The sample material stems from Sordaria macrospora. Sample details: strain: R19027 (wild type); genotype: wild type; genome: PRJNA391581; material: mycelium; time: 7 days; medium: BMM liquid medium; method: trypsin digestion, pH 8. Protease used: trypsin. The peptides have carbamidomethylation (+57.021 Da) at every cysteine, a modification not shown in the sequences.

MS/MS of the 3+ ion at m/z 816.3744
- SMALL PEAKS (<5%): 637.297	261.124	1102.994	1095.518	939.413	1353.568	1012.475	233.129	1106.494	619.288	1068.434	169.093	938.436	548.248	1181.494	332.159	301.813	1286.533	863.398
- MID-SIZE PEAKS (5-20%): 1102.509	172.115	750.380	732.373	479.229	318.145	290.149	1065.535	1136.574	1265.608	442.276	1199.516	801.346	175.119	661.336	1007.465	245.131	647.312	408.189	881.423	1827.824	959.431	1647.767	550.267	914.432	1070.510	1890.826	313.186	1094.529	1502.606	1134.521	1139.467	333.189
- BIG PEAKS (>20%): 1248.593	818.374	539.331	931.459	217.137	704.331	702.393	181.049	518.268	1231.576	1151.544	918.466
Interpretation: APYFASIMGCTPGYLNGEGQSAR
Match confidence: 99%
Chemical formula: C106H159N29O34S2
Explained intensity: 61%
Bonds covered: 17 of 22
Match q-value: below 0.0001
Taxon: Sordaria macrospora
Peak assignments:
175.119  y1
333.189  y3
518.268  y5
647.312  y6
704.331  y7
818.374  y8
931.459  y9
1094.529  y10
1151.544  y11
1248.593  y12
332.159  b3
479.229  b4
550.267  b5
637.297  b6
750.380  b7
881.423  b8
938.436  b9
1199.516  b11
801.346  y8-NH3
914.432  y9-NH3
1134.521  y11-NH3
1231.576  y12-NH3
619.288  b6-H2O
732.373  b7-H2O
217.137  IM-CO internal
233.129  PY-CO internal
245.131  IM internal
261.124  PY internal
318.145  PGY internal
408.189  PYF internal